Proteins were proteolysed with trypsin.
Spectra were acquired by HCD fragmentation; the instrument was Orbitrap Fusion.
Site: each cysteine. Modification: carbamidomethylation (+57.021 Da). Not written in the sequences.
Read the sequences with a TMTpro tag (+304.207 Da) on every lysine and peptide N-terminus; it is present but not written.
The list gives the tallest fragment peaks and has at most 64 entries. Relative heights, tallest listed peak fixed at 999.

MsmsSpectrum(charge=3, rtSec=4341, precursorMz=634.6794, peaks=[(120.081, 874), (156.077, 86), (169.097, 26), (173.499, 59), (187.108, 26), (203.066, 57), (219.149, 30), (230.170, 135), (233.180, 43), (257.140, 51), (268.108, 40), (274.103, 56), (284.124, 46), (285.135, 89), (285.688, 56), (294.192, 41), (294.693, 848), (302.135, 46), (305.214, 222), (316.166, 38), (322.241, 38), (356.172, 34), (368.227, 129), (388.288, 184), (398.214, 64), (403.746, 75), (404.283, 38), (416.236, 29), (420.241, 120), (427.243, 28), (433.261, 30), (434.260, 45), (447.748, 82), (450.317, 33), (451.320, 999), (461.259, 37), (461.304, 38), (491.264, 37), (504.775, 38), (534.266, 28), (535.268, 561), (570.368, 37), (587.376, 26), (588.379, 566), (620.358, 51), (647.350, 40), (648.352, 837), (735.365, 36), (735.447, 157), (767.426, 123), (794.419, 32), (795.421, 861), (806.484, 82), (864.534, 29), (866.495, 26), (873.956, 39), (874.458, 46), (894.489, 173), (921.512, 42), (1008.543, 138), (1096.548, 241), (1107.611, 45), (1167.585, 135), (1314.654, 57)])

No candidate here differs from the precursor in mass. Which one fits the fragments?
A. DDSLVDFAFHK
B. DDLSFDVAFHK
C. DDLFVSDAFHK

C, i.e. DDLFVSDAFHK.

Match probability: 0.99
Peak identities: imm(F) 120.081, int(VS-H2O) 169.097, int(VS) 187.108, int(SD) 203.066, int(FH-CO) 257.140, int(SDA) 274.103, int(VSD-H2O) 284.124, int(FH) 285.135, y2^2 294.693, int(VSD) 302.135, intact tag 305.214, int(AFH) 356.172, y3^2 368.227, y4^2 403.746, b1 420.241, y1 451.320, y5^2 461.259, y6^2 504.775, b2 535.268, y2-H2O 570.368, y2 588.379, a3 620.358, b3 648.352, y3 735.447, a4 767.426, b4 795.421, y4 806.484, a5 866.495, b5 894.489, y5 921.512, y6 1008.543, b7 1096.548, y7 1107.611, b8 1167.585, b9 1314.654